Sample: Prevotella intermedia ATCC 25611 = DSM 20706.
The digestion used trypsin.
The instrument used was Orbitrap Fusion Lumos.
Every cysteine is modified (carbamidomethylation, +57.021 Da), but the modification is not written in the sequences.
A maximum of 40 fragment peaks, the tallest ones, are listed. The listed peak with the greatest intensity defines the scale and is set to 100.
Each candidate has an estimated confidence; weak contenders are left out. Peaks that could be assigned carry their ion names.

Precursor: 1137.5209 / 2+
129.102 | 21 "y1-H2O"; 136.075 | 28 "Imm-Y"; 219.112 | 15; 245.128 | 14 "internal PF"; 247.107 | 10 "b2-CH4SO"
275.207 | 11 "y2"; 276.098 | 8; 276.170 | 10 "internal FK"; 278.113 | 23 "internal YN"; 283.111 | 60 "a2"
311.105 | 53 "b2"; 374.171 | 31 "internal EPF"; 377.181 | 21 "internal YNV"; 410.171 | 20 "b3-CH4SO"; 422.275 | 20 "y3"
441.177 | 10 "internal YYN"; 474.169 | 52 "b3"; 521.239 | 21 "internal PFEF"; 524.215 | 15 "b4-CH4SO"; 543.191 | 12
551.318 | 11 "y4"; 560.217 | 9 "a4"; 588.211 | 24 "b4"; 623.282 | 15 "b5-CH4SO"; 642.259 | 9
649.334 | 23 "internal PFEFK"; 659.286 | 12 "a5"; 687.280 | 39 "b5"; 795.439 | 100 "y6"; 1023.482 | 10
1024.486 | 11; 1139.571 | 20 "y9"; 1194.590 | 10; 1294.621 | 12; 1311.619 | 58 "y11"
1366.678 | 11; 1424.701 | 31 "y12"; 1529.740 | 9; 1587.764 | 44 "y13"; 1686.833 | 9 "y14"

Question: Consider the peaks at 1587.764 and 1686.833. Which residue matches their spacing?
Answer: The distance between the peaks is 99.069, which fits the residue mass of valine (V), 99.068.

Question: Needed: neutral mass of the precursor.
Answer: 2273.027 Da, the result of (m/z minus 1.00728) times 2.

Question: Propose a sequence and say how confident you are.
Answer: M(+15.99)YYNVYIGDNTEPFEFKK (confidence 99%)